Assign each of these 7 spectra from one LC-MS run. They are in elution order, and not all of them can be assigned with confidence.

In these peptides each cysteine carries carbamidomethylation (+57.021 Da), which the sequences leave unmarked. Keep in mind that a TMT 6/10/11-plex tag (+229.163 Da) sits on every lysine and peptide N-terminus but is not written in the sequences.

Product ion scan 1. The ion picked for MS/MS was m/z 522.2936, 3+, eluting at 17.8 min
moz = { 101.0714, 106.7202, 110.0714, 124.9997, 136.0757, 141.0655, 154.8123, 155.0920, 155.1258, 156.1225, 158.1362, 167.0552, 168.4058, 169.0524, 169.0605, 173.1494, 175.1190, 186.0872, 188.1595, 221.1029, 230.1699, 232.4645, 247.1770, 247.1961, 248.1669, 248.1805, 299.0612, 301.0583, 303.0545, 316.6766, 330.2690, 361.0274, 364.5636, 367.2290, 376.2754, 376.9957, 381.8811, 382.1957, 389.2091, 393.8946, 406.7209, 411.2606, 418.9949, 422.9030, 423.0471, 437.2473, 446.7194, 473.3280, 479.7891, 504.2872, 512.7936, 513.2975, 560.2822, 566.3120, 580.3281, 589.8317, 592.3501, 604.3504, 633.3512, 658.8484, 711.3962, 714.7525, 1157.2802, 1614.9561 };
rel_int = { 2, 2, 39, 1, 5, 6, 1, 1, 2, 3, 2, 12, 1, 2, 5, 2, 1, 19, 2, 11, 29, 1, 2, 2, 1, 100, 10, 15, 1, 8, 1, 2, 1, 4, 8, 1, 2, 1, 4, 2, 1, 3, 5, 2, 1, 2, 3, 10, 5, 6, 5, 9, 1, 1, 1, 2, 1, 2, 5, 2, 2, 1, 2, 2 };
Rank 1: HHQMEVTPK 0.90
Theoretical neutral mass: 1563.8597 Da
Precursor neutral mass: 1563.859 Da
Matched peaks:
imm(Q)	101.07
imm(H)	110.07
intact tag	230.17
b(3)^2+	316.68
b(1)	367.23
y(1)	376.28
b(4)^2+	382.20
b(5)^2+	446.72
y(2)	473.33
b(2)	504.29
a(3)	604.35

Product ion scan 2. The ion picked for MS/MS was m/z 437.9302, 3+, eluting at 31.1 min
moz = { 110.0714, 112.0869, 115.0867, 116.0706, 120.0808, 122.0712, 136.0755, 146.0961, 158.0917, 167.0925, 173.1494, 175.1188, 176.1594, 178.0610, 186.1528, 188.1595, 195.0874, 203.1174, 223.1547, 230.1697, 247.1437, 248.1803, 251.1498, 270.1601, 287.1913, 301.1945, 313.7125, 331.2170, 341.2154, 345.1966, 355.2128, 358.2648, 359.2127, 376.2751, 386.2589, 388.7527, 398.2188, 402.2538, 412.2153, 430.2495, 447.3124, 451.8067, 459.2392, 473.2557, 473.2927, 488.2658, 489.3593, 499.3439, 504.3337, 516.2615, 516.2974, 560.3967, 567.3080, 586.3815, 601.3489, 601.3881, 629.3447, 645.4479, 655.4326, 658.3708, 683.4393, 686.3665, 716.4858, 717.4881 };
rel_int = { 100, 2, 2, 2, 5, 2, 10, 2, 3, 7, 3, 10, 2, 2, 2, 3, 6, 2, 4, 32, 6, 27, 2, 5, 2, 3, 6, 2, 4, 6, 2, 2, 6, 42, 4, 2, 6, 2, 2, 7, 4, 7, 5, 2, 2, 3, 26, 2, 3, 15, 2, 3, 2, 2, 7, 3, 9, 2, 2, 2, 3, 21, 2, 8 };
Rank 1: DNGLGHIK 0.98
Theoretical neutral mass: 1310.7712 Da
Precursor neutral mass: 1310.769 Da
Matched peaks:
imm(H)	110.07
GH-28 internal	167.09
GH internal	195.09
HI-28 internal	223.15
intact tag	230.17
HI internal	251.15
y(3)^2+	313.71
b(1)	345.20
y(1)-18	358.26
y(1)	376.28
b(6)^2+	412.22
b(2)	459.24
a(3)	488.27
y(2)	489.36
b(3)	516.26
a(4)	601.35
b(4)	629.34
a(5)	658.37
y(4)	683.44
b(5)	686.37

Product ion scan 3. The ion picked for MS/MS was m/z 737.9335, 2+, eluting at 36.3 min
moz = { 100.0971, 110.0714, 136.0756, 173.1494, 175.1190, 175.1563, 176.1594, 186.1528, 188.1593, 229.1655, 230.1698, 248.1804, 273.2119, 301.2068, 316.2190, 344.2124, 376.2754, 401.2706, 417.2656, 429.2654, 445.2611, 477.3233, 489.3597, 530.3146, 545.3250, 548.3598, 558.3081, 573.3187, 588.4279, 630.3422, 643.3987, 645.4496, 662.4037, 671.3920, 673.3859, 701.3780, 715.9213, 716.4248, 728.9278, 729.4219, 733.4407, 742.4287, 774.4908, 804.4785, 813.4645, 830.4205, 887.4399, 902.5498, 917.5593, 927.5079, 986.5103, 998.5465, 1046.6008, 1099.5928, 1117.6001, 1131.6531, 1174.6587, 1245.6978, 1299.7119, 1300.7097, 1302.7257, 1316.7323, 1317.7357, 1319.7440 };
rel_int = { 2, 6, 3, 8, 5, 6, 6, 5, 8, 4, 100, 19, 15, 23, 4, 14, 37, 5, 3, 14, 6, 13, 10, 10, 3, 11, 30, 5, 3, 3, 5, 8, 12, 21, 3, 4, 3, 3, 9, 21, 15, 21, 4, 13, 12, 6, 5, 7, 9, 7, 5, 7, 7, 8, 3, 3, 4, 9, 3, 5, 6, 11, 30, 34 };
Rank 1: AQELAANATK 0.99
Theoretical neutral mass: 1473.8557 Da
Precursor neutral mass: 1473.852 Da
Matched peaks:
intact tag	230.17
a(1)	273.21
b(1)	301.21
y(1)	376.28
a(2)	401.27
b(2)	429.27
y(2)	477.32
a(3)	530.31
y(3)	548.36
b(3)	558.31
a(4)	643.40
y(4)	662.40
b(4)	671.39
p-18^2+	728.93
p-17^2+	729.42
y(5)	733.44
b(5)	742.43
y(6)	804.48
b(6)	813.46
y(7)	917.56
b(7)	927.51
b(8)	998.55
y(8)	1046.60
b(9)	1099.59
y(9)	1174.66
Apparently also in the isolation window: NTQGAEGVLK (2+, m/z 737.94): b(2) 445.26, y(2) 489.36, b(3) 573.32, y(3) 588.43, b(4) 630.34, y(4) 645.45, b(5) 701.38, y(5) 774.49, b(6) 830.42, b(7) 887.44, y(7) 902.55, b(8) 986.51, y(9) 1131.65

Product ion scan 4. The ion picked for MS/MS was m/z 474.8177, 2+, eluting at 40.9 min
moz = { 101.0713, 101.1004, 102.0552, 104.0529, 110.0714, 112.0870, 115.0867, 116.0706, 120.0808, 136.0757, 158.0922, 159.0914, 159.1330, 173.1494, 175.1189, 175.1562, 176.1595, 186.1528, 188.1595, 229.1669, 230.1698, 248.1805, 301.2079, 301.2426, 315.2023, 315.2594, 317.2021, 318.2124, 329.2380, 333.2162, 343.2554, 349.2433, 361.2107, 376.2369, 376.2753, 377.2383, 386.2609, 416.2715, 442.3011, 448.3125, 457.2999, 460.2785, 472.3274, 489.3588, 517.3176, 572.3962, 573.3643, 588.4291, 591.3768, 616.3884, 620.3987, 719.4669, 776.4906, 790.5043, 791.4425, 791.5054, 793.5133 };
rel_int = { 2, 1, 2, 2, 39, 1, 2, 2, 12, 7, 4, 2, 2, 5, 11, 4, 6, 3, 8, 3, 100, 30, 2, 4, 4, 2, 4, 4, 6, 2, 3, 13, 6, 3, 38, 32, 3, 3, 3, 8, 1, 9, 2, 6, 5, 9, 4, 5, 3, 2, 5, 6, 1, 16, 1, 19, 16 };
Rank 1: no reliable match
Precursor neutral mass: 947.621 Da

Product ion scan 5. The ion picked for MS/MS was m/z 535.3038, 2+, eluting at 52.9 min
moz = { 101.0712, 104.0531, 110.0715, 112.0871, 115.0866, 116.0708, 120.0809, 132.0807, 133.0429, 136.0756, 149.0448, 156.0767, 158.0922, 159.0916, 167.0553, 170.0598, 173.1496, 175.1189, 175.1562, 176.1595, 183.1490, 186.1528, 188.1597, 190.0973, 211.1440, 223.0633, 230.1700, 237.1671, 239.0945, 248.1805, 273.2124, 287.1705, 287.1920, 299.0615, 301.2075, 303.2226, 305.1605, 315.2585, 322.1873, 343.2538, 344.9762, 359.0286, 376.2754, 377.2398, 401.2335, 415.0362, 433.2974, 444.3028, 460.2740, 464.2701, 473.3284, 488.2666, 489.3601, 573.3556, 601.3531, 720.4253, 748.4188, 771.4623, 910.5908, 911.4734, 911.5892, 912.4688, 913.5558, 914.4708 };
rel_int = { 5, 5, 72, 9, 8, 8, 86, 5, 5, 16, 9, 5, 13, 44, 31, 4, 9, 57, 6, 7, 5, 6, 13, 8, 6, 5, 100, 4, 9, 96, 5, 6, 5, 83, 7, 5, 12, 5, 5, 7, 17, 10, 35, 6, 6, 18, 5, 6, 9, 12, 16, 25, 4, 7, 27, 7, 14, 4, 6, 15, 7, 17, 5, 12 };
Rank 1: GNSLFFR 0.80
Precursor neutral mass: 1068.593 Da
Matched peaks:
imm(R-17)	112.09
imm(F)	120.08
y(1)-17	158.09
y(1)	175.12
intact tag	230.17
b(1)	287.19
y(2)-17	305.16
y(2)	322.19
b(2)	401.23
a(3)	460.27
b(3)	488.27
a(4)	573.36
b(4)	601.35
a(5)	720.43
b(5)	748.42

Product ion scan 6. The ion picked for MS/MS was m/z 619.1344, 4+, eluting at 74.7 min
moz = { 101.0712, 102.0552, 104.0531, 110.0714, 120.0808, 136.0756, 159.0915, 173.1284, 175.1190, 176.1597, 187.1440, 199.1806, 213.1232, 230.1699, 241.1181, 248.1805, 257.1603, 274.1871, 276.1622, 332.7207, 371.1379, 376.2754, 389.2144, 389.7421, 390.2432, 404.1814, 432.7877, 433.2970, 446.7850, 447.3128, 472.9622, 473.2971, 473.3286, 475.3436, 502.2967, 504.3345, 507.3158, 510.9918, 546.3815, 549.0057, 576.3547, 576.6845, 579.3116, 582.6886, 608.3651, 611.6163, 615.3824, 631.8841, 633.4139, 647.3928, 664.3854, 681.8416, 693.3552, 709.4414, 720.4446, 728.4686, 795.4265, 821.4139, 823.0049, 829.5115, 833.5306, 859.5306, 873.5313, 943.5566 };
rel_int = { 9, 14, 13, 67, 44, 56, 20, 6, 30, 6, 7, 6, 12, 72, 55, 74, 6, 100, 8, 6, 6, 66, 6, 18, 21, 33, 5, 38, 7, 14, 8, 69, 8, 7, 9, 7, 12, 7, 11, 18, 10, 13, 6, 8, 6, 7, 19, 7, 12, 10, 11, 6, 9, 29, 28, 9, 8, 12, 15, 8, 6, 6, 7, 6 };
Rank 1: KKPNFDINTLLLDVR 0.95
Theoretical neutral mass: 2472.5037 Da
Precursor neutral mass: 2472.508 Da
Matched peaks:
imm(F)	120.08
y(1)	175.12
intact tag	230.17
y(2)-17	257.16
y(2)	274.19
y(3)	389.21
b(6)^3+	473.30
y(4)	502.30
b(7)^3+	510.99
b(8)^3+	549.01
b(9)^3+	582.69
y(5)	615.38
b(6)^2+	709.44
y(6)	728.47
b(8)^2+	823.00
y(7)	829.51
b(9)^2+	873.53
y(8)	943.56
Apparently also in the isolation window: TVYAMEATLAEAK (3+, m/z 619.35): y(1) 376.28, y(2) 447.31, y(3) 576.35, y(4) 647.39, b(4) 664.39, b(5) 795.43

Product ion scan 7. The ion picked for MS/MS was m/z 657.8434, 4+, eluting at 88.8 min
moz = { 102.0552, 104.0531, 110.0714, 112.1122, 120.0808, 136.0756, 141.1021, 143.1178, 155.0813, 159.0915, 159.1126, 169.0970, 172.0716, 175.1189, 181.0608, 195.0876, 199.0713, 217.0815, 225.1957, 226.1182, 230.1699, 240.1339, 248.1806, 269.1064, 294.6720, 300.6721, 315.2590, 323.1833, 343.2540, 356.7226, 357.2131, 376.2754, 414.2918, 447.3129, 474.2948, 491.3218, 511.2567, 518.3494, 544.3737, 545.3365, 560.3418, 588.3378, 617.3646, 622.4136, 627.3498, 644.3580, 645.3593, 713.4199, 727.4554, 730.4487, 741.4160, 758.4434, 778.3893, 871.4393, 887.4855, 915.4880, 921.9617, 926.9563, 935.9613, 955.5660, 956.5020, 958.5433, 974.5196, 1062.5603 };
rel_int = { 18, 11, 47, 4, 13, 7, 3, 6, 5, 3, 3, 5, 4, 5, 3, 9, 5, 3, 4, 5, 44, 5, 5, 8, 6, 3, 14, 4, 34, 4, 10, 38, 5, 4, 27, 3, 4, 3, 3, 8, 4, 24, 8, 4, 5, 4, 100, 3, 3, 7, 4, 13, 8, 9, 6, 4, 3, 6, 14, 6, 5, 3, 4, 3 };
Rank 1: unidentified
Precursor neutral mass: 2627.344 Da

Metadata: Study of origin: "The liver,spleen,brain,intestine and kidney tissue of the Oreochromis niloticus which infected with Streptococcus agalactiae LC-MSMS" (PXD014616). Taxonomy: Oreochromis niloticus niloticus. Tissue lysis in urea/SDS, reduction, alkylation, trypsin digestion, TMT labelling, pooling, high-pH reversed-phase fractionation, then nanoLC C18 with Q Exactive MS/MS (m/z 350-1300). Recorded for this sample: fraction: 10. Digested with trypsin. Fragmentation: HCD; instrument: Q Exactive.